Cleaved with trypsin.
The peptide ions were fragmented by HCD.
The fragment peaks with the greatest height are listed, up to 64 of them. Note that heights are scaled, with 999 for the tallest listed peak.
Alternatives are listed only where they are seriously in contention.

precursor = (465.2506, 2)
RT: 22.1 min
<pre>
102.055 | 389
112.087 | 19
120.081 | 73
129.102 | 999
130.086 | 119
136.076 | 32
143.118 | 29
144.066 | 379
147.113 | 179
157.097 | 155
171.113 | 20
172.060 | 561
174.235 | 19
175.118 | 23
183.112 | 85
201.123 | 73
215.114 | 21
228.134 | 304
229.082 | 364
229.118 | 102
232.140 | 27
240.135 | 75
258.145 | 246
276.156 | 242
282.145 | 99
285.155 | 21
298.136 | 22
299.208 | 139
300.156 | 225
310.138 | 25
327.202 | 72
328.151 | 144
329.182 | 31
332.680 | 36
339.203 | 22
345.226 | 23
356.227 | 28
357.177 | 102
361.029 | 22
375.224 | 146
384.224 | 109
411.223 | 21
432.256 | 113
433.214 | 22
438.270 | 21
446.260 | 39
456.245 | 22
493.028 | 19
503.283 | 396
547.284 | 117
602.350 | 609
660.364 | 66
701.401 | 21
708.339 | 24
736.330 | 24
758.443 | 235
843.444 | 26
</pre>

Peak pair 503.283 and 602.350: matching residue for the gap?
Difference 99.067, in line with valine (V) (residue mass 99.068).

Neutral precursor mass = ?
It is 928.487 Da, since (m/z − 1.00728) × 2 gives that value.

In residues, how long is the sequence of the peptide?
9 residues.

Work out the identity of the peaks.
y1 147.113 | y2 276.156 | y3 375.224 | y4 446.260 | y5 503.283 | y6 602.350 | y8 758.443 | b1 172.060 | b2 229.082 | b3 328.151 | y1-H2O 129.102 | y1-NH3 130.086 | y2-H2O 258.145 | b3-H2O 310.138 | a1 144.066 | a3 300.156 | precursor-H2O(2+) 456.245 | internal AV-CO 143.118 | internal GV 157.097 | internal AV 171.113 | internal VE-CO 201.123 | internal VGA 228.134 | internal VE 229.118 | internal VVGA 327.202 | internal GAVE 357.177 | imm. E 102.055

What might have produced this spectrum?
1) [Acetyl]-EGVVGAVEK, 0.99

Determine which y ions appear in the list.
y1, y2, y3, y4, y5, y6 and y8.

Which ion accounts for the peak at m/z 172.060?
The peak at m/z 172.060 is b1: the first residue (E), charge 1+.